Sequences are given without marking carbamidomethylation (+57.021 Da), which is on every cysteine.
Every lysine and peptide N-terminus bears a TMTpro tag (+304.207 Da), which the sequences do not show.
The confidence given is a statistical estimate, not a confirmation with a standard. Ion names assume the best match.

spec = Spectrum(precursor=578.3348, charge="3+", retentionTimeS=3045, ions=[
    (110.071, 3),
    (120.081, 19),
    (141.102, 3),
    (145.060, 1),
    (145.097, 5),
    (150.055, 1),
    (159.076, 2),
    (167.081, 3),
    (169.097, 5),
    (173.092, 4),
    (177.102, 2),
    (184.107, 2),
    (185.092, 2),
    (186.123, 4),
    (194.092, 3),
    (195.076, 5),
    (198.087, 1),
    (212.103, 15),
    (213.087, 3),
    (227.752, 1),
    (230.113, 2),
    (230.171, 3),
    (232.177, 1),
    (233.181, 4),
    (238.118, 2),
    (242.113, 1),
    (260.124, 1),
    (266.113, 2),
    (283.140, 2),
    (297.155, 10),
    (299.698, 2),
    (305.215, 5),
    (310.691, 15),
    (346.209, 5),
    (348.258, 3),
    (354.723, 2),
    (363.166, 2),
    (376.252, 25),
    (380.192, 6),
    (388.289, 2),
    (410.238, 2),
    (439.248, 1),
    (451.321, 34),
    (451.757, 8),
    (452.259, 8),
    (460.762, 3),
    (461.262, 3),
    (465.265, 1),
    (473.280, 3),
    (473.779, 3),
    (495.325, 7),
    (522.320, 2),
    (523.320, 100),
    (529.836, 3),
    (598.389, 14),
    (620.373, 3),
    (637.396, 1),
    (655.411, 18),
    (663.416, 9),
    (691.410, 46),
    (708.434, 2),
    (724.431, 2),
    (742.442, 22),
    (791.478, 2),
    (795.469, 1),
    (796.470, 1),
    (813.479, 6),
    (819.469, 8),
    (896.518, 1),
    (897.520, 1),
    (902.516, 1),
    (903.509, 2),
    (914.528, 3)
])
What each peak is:
451.321  y1
598.389  y2
299.698  y2^2
655.411  y3
742.442  y4
813.479  y5
914.528  y6
376.252  b1
523.320  b2
620.373  b3
691.410  b4
819.469  b5
637.396  y3-H2O
724.431  y4-H2O
795.469  y5-H2O
896.518  y6-H2O
348.258  a1
495.325  a2
663.416  a4
791.478  a5
141.102  internal-PA-CO
145.060  internal-SG
145.097  internal-TA-CO
159.076  internal-AS
169.097  internal-PA
173.092  internal-TA
212.103  internal-QT-H2O
230.113  internal-QT
242.113  internal-TAS-H2O
260.124  internal-TAS
297.155  internal-PAQ
363.166  internal-ASGF
120.081  F immonium
305.215  cleaved tag
Likeliest peptide: AFPAQTASGFK, 99%
Error: +1.2 ppm; Matched intensity: 76%; Bond coverage: 10 of 10; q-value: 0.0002; Protein match: BAR/IMD domain-containing adapter protein 2 (BAIAP2, Q9UQB8); Location: 477-487; Protein's organism: Homo sapiens; Precursor neutral mass: 1731.983 Da; Stretches of unproven order: none

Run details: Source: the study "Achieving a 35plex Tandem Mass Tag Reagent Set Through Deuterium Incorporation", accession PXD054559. The biological source of the sample is Homo sapiens. Cell lysis in 8 M urea/EPPS, reduction (TCEP), alkylation (iodoacetamide), chloroform-methanol precipitation, Lys-C/trypsin digestion, TMTpro/TMTproD labelling with bridge channel, pooling, Sep-Pak desalting; Orbitrap Exploris 480 / Eclipse LC-MS/MS. The digestion used trypsin. Fragmentation | HCD.